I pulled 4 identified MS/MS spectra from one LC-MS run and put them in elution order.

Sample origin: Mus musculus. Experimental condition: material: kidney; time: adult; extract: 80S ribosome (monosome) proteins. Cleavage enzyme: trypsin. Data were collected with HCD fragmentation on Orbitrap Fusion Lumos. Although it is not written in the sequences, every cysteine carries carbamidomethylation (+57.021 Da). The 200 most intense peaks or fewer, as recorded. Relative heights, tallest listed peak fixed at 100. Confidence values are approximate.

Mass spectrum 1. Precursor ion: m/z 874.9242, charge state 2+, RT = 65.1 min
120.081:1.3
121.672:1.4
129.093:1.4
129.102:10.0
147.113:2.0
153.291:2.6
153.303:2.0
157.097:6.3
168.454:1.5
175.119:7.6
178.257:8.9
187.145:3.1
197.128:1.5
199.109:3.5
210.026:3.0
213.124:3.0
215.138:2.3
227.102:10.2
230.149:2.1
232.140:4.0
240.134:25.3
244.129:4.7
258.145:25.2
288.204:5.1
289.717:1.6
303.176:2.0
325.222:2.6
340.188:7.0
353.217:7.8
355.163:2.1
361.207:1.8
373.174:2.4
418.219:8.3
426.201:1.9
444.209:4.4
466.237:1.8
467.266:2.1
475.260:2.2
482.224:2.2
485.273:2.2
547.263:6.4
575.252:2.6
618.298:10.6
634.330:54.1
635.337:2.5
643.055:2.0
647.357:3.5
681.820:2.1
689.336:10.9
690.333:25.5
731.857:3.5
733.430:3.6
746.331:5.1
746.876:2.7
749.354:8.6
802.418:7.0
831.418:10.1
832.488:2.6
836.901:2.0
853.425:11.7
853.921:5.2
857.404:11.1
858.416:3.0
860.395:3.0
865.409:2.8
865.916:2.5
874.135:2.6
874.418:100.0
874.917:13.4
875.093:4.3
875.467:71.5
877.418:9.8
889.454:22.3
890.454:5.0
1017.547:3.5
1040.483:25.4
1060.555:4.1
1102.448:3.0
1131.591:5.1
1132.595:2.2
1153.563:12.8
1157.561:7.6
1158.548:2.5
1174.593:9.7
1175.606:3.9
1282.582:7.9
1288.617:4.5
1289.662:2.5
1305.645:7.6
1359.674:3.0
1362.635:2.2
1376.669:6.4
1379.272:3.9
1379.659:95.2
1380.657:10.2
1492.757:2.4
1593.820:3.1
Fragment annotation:
- y1+, 175.119
- y2+, 232.140
- b3+, 244.129
- b4-H2O+, 355.163
- b4+, 373.174
- y3+, 418.219
- b5-H2O+, 426.201
- b5+, 444.209
- y4+, 547.263
- b6+, 575.252
- y5+, 618.298
- y6+, 689.336
- y7+, 802.418
- y15++, 831.418
- b8+, 860.395
- prec++, 874.917
- y8+, 889.454
- y8+ isotope, 890.454
- y9+, 1060.555
- y10-NH3+, 1157.561
- y10+, 1174.593
- y10+ isotope, 1175.606
- y11-NH3+, 1288.617
- y11+, 1305.645
- y12+, 1376.669
Match: SGVEAMNK[Carbamyl]SLAAEWGR [fairly high]
Molecular formula: C73H117N23O25S; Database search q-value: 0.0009; Source protein: 2,4-dienoyl-CoA reductase [(3E)-enoyl-CoA-producing], mitochondrial (Decr1, Q9CQ62); Protein's organism: Mus musculus

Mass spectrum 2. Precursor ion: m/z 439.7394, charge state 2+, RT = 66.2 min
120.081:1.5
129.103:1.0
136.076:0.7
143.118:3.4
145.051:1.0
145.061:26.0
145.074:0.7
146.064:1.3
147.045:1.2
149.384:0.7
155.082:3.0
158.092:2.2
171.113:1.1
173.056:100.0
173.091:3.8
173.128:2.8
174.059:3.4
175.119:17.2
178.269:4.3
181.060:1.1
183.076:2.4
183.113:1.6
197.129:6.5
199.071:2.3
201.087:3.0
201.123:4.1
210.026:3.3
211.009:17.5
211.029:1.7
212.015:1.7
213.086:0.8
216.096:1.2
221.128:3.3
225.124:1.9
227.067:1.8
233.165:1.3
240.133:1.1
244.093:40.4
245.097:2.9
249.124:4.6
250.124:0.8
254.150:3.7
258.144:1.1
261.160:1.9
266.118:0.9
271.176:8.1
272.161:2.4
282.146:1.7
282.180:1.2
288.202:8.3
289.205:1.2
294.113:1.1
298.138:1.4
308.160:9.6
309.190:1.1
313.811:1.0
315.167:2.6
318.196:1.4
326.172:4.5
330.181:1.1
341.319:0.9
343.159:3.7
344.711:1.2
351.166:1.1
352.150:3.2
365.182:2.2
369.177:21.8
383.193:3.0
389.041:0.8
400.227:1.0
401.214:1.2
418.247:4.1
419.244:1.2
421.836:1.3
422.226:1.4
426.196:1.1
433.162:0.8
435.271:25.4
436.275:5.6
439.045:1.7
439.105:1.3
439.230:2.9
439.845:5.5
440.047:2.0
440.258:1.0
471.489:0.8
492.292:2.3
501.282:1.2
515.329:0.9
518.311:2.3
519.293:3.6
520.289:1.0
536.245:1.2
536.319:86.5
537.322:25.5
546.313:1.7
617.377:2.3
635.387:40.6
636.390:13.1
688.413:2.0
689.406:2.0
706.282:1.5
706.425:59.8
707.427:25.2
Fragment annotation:
- imm(F), 120.081
- internal AV-CO, 143.118
- a1+, 145.061
- a1+ isotope, 146.064
- y1-NH3+, 158.092
- internal AV, 171.113
- b1+, 173.056
- internal VT-CO, 173.128
- b1+ isotope, 174.059
- y1+, 175.119
- internal VT-H2O, 183.113
- internal VT, 201.123
- a2+, 216.096
- internal TF-CO, 221.128
- internal FL-CO, 233.165
- b2+, 244.093
- b2+ isotope, 245.097
- internal TF, 249.124
- internal TF isotope, 250.124
- internal AVT-H2O, 254.150
- internal FL, 261.160
- y2-NH3+, 271.176
- internal AVT, 272.161
- y2+, 288.202
- y2+ isotope, 289.205
- y5-H2O++, 309.190
- a3+, 315.167
- y5++, 318.196
- b3+, 343.159
- y6-H2O++, 344.711
- y3-NH3+, 418.247
- b4-H2O+, 426.196
- y3+, 435.271
- y3+ isotope, 436.275
- y4-H2O+, 518.311
- y4-NH3+, 519.293
- y4+, 536.319
- y4+ isotope, 537.322
- y5-H2O+, 617.377
- y5+, 635.387
- y5+ isotope, 636.390
- y6-H2O+, 688.413
- y6+, 706.425
- y6+ isotope, 707.427
Match: [Carbamyl]-EAVTFLR [fairly high]
Molecular formula: C39H63N11O12; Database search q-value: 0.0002; Source protein: Dihydrolipoyllysine-residue succinyltransferase component of 2-oxoglutarate dehydrogenase complex, mitochondrial (Dlst, Q9D2G2); Protein's organism: Mus musculus

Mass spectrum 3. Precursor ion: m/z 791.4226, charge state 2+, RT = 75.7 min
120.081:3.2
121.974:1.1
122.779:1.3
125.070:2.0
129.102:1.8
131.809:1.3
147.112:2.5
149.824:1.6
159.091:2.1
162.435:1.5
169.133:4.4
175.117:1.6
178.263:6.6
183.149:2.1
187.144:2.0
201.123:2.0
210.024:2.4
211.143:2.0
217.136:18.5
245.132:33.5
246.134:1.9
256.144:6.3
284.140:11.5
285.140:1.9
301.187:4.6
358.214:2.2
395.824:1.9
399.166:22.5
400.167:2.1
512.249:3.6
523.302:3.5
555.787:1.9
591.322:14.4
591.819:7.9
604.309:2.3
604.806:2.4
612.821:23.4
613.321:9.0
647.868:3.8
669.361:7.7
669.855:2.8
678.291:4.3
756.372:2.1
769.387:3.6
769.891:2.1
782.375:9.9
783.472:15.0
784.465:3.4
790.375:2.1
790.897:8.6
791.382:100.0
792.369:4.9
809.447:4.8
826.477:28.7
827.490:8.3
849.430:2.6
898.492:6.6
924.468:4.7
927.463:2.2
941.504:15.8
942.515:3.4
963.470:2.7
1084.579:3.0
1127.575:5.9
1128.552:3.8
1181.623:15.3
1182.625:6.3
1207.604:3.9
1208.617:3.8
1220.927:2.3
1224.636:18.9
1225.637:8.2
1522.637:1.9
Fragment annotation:
- y1-H2O+, 129.102
- y1+, 147.112
- imm(W), 159.091
- internal LP-CO, 183.149
- internal LP, 211.143
- a2+, 217.136
- b2+, 245.132
- b2+ isotope, 246.134
- internal PW-CO, 256.144
- internal PW, 284.140
- y3+, 301.187
- b3+, 358.214
- internal PWD, 399.166
- internal PWD isotope, 400.167
- internal LPWD, 512.249
- y10-NH3++, 555.787
- y11-NH3++, 604.309
- y11-NH3++ isotope, 604.806
- y11++, 612.821
- y11++ isotope, 613.321
- y12++, 669.361
- b6+, 756.372
- y8-NH3+, 809.447
- y8+, 826.477
- y9-NH3+, 924.468
- y9+, 941.504
- y9+ isotope, 942.515
- y10+, 1127.575
- y11-NH3+, 1207.604
- y11-NH3+ isotope, 1208.617
- y11+, 1224.636
- y11+ isotope, 1225.637
Match: IMLPWDPSGK[Carbamyl]IGPK [fairly high]
Molecular formula: C73H116N18O19S; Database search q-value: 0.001; Source protein: Small ribosomal subunit protein uS3 (Rps3, P62908); Protein's organism: Mus musculus

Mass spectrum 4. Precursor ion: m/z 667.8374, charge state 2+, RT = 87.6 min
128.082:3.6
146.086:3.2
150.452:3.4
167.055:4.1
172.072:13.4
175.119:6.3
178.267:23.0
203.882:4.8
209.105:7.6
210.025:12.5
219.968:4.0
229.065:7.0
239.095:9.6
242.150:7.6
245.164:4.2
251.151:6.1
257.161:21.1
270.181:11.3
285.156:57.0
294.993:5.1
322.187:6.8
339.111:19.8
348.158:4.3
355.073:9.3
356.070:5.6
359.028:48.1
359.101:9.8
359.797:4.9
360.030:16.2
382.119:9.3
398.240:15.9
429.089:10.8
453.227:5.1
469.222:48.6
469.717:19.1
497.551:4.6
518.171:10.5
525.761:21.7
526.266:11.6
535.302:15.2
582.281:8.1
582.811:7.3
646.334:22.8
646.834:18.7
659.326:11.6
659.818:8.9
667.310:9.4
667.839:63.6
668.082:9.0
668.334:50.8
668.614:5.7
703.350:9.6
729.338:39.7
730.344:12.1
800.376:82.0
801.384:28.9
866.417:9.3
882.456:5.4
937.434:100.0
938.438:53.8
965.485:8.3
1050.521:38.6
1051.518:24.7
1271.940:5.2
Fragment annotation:
- b2+, 172.072
- y1+, 175.119
- internal HA, 209.105
- internal LH, 251.151
- a3+, 257.161
- b3+, 285.156
- y2+, 322.187
- internal AFE, 348.158
- b4+, 398.240
- y3+, 453.227
- y7++, 469.222
- y8++, 525.761
- y8++ isotope, 526.266
- b5+, 535.302
- prec-NH3++, 659.326
- prec++, 667.839
- y5+, 729.338
- y5+ isotope, 730.344
- y6+, 800.376
- y6+ isotope, 801.384
- y7+, 937.434
- y7+ isotope, 938.438
- y8+, 1050.521
- y8+ isotope, 1051.518
Match: [Carbamyl]-GAILHAFEMFR [fairly high]
Molecular formula: C61H91N17O15S; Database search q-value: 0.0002; Source protein: Meprin A subunit alpha (Mep1a, P28825); Protein's organism: Mus musculus